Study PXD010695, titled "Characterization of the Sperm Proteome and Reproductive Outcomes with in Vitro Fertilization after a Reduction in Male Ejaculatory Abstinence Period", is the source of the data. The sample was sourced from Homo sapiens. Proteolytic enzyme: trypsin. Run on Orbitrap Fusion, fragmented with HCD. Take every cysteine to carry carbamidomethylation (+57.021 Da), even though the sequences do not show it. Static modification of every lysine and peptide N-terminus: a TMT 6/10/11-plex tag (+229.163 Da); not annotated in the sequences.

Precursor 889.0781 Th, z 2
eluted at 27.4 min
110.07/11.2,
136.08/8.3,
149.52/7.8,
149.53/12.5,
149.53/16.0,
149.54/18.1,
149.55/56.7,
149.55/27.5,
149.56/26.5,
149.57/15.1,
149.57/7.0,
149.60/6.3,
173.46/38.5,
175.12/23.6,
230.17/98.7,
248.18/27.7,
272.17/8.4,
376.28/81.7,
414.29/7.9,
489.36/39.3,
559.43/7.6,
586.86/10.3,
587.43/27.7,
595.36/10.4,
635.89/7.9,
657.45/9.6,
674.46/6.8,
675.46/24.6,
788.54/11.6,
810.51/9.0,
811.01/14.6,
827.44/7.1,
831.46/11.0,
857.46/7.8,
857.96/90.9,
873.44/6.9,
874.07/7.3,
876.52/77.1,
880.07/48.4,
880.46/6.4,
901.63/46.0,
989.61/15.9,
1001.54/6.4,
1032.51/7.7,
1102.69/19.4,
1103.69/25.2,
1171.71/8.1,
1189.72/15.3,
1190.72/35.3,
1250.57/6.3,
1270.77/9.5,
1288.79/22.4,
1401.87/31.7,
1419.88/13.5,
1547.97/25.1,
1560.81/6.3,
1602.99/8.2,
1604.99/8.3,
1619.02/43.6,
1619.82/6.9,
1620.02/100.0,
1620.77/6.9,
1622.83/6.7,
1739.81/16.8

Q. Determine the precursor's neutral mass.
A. 1776.142 Da = 2 × (m/z − 1.00728).

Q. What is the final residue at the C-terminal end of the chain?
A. The residue is lysine (K).

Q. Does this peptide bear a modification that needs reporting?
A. The answer is no.

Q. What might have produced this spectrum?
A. KSSDILSVLK
Assignment confidence: secure, 99%

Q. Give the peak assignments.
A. 230.17 (cleaved tag) | 376.28 (y1) | 489.36 (y2) | 559.43 (a1) | 587.43 (b1) | 595.36 (b7++) | 635.89 (b8-H2O++) | 657.45 (y4-H2O) | 674.46 (b2) | 675.46 (y4) | 788.54 (y5) | 876.52 (b4) | 880.07 (prec-H2O++) | 901.63 (y6) | 989.61 (b5) | 1102.69 (b6) | 1103.69 (y8) | 1171.71 (b7-H2O) | 1189.72 (b7) | 1190.72 (y9) | 1270.77 (b8-H2O) | 1288.79 (b8) | 1401.87 (b9)